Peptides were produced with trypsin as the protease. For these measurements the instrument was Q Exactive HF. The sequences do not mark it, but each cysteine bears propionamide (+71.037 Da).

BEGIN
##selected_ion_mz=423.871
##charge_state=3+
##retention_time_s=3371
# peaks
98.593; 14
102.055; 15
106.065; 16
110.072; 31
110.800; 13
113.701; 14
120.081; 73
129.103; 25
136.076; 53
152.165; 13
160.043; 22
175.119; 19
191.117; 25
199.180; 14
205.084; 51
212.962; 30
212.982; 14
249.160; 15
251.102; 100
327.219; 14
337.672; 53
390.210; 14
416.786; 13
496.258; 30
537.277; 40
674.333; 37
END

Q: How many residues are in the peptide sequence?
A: Number of residues: 10.

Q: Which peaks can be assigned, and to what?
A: {"175.119": "y1 +R", "390.210": "y3 +TN", "537.277": "y4 +F", "674.333": "y5 +H", "337.672": "y5 2+", "496.258": "y8 2+ +AFV", "251.102": "a2", "110.072": "H immonium", "120.081": "F immonium", "136.076": "Y immonium"}

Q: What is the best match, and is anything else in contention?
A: DYAFVHFTNR
Estimated probability: 99%

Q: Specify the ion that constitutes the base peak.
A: Assignment for m/z 251.102: a2, i.e. the first 2 residues (DY), charge 1+, minus CO.

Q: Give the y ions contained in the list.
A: y1, y3, y4, y5 and y8.

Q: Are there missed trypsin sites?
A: Count: 0.